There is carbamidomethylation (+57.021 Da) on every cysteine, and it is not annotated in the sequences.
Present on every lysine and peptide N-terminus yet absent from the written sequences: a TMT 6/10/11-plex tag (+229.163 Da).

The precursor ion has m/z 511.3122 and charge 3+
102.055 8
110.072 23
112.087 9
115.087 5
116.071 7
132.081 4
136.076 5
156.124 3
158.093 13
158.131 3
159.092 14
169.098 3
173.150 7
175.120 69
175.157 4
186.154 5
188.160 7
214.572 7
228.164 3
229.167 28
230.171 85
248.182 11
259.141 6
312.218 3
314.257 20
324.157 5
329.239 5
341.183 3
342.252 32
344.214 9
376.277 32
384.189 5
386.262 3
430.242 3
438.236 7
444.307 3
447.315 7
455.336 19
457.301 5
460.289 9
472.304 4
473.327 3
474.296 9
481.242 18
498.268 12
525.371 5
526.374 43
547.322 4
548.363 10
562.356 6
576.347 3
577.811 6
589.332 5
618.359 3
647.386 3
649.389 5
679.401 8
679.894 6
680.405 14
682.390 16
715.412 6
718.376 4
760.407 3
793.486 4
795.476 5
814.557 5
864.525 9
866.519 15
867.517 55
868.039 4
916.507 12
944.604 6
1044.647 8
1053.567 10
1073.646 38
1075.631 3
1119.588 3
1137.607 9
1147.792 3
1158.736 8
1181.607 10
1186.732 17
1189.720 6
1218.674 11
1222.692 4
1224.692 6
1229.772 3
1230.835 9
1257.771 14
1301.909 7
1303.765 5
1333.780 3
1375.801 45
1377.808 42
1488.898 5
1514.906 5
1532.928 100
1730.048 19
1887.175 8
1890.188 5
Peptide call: NIKEELATR
Estimated confidence: 90%
PTMs: only the fixed ones
Molecular formula: C61[13C]8H120N16[15N]2O20
Precursor mass error: +0.8 ppm
Matched intensity: 19%
Backbone bonds with an ion: 6 of 8
Protein's organism: Homo sapiens
Neutral mass: 1530.915 Da
Ions assigned: immonium E 102.055, immonium R-NH3 112.087, y1-NH3+ 158.093, y1+ 175.120, tag ion 230.171, y2-NH3+ 259.141, b1+ 344.214, b2+ 457.301, y4+ 460.289, b4++ 472.304, y5+ 589.332, y6+ 718.376, b3+ 814.557, y7+ 1075.631

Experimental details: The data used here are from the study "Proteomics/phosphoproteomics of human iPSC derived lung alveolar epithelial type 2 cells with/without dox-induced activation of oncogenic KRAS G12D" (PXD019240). The sample under study is from Homo sapiens. Sample details: strain: iPSC line with NKX2-1 GFP and SFTPC tdTomato reporters; material: iPSC-derived alveolar epithelial type 2 cells; genotype: doxycycline-inducible KRAS G12D in AAVS1; extract: whole proteome; tmt mix: doxycycline vs vehicle. Enzyme used for proteolysis: trypsin. MS instrument: Q Exactive HF-X. Processing: isotope clusters collapsed and converted to charge 1; other peaks left as measured.